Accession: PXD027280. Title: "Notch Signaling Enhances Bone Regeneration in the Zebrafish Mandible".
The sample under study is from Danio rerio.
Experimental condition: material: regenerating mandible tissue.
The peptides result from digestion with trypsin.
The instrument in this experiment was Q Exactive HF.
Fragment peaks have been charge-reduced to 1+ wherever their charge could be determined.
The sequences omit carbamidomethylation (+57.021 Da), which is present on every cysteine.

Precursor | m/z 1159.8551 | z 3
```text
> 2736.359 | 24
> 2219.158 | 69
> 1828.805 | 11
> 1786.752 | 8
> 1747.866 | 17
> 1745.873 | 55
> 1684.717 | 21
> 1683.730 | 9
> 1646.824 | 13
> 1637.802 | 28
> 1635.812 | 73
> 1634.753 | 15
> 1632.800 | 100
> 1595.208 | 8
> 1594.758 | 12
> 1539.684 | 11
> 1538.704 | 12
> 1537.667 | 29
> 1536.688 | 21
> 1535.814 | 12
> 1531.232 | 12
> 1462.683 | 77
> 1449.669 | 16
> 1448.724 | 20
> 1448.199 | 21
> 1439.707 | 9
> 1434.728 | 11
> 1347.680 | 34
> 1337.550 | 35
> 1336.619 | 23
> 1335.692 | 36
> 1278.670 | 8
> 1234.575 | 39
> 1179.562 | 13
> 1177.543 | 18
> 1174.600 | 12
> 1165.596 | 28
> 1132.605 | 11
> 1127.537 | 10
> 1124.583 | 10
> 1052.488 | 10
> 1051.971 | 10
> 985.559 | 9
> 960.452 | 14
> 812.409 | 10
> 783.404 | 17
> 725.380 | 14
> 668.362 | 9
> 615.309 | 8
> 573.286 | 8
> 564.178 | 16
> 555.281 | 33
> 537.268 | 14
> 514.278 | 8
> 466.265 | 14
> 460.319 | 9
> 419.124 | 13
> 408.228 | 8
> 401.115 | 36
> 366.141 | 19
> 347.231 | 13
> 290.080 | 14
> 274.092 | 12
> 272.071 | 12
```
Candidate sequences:
#1 ECEYCDCLQGFQLTHSLGGGTGSGMGTLLISK at M+1, leaning
#2 ECEYCDCLQ(+0.98)GFQLTHSLGGGTGSGMGTLLISK, doubtful
A deamidated peptide is hard to tell from a heavier isotope of the unmodified one.
Organism: Danio rerio
Labelled peaks (first sequence): 2219.158 = y23, 401.115 = b3-H2O, 1335.692 = y15, 1165.596 = y24-NH3^2, 1448.199 = y28^2, 564.178 = b4-H2O, 290.080 = b2, 419.124 = b3, 347.231 = y3, 272.071 = b2-H2O, 1535.814 = y17, 668.362 = y15^2, 1439.707 = y28-NH3^2, 460.319 = y4, 1278.670 = y14